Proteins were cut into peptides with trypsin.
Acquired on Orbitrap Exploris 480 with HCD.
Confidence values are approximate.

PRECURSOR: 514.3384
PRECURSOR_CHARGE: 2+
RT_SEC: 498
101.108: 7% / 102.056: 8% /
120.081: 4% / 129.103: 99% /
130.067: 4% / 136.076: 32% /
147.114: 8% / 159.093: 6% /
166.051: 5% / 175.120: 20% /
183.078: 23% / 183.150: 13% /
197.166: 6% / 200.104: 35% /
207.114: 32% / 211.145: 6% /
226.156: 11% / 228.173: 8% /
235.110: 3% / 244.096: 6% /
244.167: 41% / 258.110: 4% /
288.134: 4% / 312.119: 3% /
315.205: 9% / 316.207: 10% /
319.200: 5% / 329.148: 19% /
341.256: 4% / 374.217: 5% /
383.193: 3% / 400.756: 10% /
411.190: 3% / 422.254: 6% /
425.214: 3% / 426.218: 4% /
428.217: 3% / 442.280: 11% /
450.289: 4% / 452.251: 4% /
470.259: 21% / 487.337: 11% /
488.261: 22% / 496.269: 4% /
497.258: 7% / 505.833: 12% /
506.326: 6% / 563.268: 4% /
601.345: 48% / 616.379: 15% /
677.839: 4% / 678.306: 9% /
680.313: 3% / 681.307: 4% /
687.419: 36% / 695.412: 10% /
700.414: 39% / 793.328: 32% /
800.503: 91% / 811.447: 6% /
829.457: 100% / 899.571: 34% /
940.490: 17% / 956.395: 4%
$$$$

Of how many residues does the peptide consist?
Residues: 9.

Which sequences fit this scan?
KVLAEALKR (0.99)

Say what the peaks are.
y1 = 175.120, y4 = 487.337, y5 = 616.379, y6 = 687.419, y7 = 800.503, y7 2+ = 400.756, y8 = 899.571, y8 2+ = 450.289, b2 = 228.173, b3 = 341.256, b2-NH3 = 211.145, a1 = 101.108, E immonium = 102.056

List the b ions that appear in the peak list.
b2 and b3.

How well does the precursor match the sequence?
Using the theoretical m/z of 514.3348, one obtains an error of +7.1 ppm.